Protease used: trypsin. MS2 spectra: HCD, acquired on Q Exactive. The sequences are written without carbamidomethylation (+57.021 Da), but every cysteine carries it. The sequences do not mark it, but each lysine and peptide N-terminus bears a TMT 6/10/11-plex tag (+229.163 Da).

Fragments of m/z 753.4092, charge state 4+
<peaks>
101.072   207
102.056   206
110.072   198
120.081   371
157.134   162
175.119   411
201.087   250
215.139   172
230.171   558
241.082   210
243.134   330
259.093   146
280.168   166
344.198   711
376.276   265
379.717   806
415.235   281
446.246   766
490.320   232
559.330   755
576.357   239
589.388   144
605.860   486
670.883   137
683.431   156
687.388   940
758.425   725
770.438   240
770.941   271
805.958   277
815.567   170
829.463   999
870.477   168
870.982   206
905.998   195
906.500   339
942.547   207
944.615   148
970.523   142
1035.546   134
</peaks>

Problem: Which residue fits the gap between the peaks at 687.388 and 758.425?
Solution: The spacing comes out at 71.037. That corresponds to alanine (A), residue mass 71.037.

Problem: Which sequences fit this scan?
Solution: SELQAALEEAEASLEHEEGKILR
Confidence: near certain
Not ruled out: none found

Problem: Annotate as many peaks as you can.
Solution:
ion	m/z
b6	829.463
b4	687.388
b2	446.246
b3	559.330
b5	758.425
whole tag	230.171
y8²⁺	605.860
y1	175.119
y14²⁺ M+1	906.500
internal EL	243.134
y12²⁺	805.958
y11²⁺ M+1	770.941
internal EA	201.087
y11²⁺	770.438
internal EE-H2O	241.082
Imm-Q	101.072
b7	942.547
Imm-E	102.056
y13²⁺ M+1	870.982
Imm-H	110.072
y14²⁺	905.998
internal EL-CO	215.139
y5	815.567
y13²⁺	870.477
y6	944.615
internal EE	259.093
y15²⁺	970.523

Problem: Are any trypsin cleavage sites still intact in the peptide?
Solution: Count: 1. Location: after K20.

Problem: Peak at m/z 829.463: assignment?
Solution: The annotation at m/z 829.463 is b6, which stands for the first 6 residues (SELQAA), charge 1+.

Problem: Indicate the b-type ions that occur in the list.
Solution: b2, b3, b4, b5, b6 and b7.